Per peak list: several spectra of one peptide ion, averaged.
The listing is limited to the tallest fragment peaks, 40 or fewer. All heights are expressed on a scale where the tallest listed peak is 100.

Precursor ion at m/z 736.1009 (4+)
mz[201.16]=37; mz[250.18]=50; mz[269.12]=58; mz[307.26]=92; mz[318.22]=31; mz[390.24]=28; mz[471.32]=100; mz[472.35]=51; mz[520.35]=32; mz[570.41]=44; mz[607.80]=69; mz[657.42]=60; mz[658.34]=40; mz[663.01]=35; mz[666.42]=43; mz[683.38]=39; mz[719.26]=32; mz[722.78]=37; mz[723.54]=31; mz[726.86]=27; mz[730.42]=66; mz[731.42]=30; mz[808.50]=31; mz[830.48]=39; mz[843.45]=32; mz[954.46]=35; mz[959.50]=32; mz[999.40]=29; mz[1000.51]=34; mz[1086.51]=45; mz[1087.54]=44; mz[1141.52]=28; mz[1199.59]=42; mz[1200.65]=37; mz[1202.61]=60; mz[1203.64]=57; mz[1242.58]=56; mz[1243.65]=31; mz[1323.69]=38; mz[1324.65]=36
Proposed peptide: AN(+0.98)LPGYLGNC(+57.02)HSSGTVILDQLGEEHMK, toss-up; or ANLPGYLGN(+0.98)C(+57.02)HSSGTVILDQLGEEHMK, toss-up
The peaks do not settle the modification site.
Labelled peaks, assuming the first:
843.45: y7
1086.51: y9
1199.59: y10
719.26: y19 3+
830.48: y22 3+
730.42: y6 or b7
1200.65: y10 isotope

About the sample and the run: Species sampled: Escherichia coli. Fragmented by HCD. Expect fragment mass errors of up to 0.5 m/z.